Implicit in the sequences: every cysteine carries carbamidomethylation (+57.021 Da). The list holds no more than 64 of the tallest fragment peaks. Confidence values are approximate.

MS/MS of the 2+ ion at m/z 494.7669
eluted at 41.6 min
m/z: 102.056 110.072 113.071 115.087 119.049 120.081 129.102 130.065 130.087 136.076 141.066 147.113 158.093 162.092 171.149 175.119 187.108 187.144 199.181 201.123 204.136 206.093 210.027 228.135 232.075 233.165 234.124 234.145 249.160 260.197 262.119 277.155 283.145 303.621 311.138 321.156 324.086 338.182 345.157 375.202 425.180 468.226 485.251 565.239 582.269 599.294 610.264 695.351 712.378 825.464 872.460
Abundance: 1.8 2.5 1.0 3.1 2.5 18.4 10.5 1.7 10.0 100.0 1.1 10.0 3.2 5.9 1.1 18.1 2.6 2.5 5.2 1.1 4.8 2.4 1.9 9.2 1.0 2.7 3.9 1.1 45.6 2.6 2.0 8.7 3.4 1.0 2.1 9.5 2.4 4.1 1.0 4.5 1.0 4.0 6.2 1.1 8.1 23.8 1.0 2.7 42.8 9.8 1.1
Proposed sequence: YLINFYR, near certain
PTMs: none | Bond coverage: 6 of 6 | Organism: Homo sapiens | Precursor neutral mass: 987.519 Da | Order taken from the database: none
Matched peaks: y_1 (175.12), y_2 (338.18), y_3 (485.25), y_4 (599.29), y_5 (712.38), y_6 (825.46), b_2 (277.16), y_1-NH3 (158.09), y_2-NH3 (321.16), y_3-NH3 (468.23), y_4-NH3 (582.27), y_5-NH3 (695.35), a_2 (249.16), internal-IN (228.14), internal-NF-CO (234.12), internal-NF (262.12), internal-FY-CO (283.15), internal-FY (311.14), internal-INF (375.20), internal-NFY (425.18), imm(F) (120.08), imm(Y) (136.08)

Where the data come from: This one is from Homo sapiens. Sample details: material: ejaculated spermatozoa. Protease: trypsin. The data were collected using HCD fragmentation.